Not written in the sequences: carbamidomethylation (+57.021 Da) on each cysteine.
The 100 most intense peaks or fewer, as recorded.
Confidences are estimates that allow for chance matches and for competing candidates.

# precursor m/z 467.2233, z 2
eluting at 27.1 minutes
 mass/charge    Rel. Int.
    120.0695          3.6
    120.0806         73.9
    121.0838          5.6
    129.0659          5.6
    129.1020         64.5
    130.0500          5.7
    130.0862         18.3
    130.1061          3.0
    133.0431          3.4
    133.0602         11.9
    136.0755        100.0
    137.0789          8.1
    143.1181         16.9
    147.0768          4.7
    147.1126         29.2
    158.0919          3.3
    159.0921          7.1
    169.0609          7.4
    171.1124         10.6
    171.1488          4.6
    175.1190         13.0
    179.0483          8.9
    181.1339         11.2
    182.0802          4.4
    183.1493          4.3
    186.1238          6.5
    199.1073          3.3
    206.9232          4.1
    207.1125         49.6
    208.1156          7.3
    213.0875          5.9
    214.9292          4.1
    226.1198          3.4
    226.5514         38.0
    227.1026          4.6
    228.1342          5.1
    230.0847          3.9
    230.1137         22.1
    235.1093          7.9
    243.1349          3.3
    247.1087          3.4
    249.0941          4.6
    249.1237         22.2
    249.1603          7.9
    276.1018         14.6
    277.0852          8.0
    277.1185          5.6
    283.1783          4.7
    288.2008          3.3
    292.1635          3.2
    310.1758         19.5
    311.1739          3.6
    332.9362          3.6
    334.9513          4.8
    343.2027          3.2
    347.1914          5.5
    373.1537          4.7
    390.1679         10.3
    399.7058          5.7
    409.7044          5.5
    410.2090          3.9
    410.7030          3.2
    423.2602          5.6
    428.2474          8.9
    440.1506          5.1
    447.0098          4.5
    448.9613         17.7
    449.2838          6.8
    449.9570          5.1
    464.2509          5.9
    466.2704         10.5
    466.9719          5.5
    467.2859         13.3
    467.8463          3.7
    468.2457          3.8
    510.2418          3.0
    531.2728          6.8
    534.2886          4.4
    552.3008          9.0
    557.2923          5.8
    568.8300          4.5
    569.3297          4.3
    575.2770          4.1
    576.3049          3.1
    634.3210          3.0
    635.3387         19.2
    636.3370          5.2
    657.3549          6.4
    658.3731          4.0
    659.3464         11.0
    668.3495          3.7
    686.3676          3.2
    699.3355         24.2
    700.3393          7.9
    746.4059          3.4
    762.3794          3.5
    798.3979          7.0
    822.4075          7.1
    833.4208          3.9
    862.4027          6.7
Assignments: 136.0755 Imm-Y, 129.1020 y1-H2O+, 207.1125 a2+, 147.1126 y1+, 699.3355 y5+, 310.1758 y2+, 635.3387 y5-CH4SO+, 130.0862 y1-NH3+, 390.1679 int. M(+15.99)EI, 552.3008 y4+, 137.0789 Imm-Y isotope, 235.1093 b2+, 700.3393 y5+ isotope, 208.1156 a2+ isotope, 798.3979 y6-CH4SO+, 862.4027 y6+, 423.2602 y3+, 636.3370 y5-CH4SO+ isotope, 440.1506 int. YM(+15.99)E, 534.2886 y4-H2O+, 292.1635 y2-H2O+, 130.1061 y1-H2O+ isotope
Match: AYM(+15.99)EIYK (prob. 99%)
Mods: oxidation on M3
Chemical formula: C43H64N8O13S
Theoretical neutral mass: 932.4314 Da
Error: +0.7 ppm
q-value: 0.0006
Organism: Fervidobacterium changbaicum
Observed mass: 932.432 Da

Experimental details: In terms of species, the sample is from Fervidobacterium changbaicum. The sample: strain: CBS-1; genome: CP026721. The digesting enzyme was trypsin. Acquired on Orbitrap Exploris 480.